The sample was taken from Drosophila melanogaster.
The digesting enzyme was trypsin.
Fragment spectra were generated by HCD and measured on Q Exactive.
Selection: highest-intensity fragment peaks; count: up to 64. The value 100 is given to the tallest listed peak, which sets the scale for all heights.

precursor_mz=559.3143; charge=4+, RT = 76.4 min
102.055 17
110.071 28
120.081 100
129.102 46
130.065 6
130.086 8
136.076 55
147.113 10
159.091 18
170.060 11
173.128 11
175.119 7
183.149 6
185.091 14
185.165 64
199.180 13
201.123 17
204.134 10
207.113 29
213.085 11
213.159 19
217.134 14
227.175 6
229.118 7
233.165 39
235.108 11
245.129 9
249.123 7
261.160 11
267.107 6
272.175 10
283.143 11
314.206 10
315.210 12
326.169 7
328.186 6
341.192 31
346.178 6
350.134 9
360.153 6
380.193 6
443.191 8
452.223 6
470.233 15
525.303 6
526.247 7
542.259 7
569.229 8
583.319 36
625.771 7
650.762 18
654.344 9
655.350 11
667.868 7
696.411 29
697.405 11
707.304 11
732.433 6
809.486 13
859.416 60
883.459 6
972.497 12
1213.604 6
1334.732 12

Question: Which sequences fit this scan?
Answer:
* VIDPFTVKPLDAELIIEHGK	0.99

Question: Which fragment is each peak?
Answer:
- imm. E, 102.055
- imm. H, 110.071
- imm. F, 120.081
- y_1-H2O, 129.102
- y_1-NH3, 130.086
- y_1, 147.113
- a_2, 185.165
- y_2, 204.134
- b_2, 213.159
- internal-IDP, 326.169
- b_3, 328.186
- y_3, 341.192
- internal-PFT, 346.178
- internal-DPF, 360.153
- internal-IEH, 380.193
- y_4-H2O, 452.223
- y_4, 470.233
- internal-PLDAE, 526.247
- y_5, 583.319
- y_12^2, 667.868
- y_7, 809.486
- y_12, 1334.732